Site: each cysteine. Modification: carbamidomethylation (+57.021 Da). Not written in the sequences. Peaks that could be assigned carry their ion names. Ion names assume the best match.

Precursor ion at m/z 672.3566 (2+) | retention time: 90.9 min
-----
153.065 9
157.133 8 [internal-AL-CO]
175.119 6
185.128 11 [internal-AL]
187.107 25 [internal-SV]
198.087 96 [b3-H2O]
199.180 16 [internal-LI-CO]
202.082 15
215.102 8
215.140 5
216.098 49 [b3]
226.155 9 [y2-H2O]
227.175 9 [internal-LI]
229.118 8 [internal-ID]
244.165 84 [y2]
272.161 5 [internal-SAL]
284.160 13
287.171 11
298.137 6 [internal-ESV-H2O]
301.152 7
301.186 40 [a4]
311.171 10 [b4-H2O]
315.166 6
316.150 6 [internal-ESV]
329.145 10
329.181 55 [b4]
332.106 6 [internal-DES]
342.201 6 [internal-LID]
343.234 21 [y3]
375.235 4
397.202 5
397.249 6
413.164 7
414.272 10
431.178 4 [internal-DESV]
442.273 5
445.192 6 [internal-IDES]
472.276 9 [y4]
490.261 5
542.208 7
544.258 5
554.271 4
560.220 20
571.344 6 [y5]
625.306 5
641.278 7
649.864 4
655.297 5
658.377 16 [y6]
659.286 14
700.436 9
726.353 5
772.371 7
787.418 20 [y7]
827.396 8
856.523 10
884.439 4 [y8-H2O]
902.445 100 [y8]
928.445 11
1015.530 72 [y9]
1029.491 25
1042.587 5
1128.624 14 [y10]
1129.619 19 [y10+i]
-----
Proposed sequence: GSALIDESVEVPK
Confidence: 99%
Runners-up: -
Modifications: none
Error: +0.5 ppm
Share of listed intensity explained: 72%
Backbone bonds with an ion: 9 of 12
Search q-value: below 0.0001
Protein: 7-cyano-7-deazaguanine synthase (queC, O67003)
Taxon: Aquifex aeolicus
Probably mixed in: SGGLTTTTAEMFK/2 at m/z 672.33, with b3 202.08, b4 315.17, y6 726.35, y7 827.40, y8 928.45, y9 1029.49

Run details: Derived from Aquifex aeolicus. Experimental condition: strain: VF5; material: cells; medium: SME mineral medium with thiosulfate under H2/CO2; time: late exponential phase; extract: total protein extract (5% SDS), S-Trap digestion. Enzymatic digestion was performed using trypsin. Peptides were fragmented with HCD and the spectra were recorded on Q Exactive.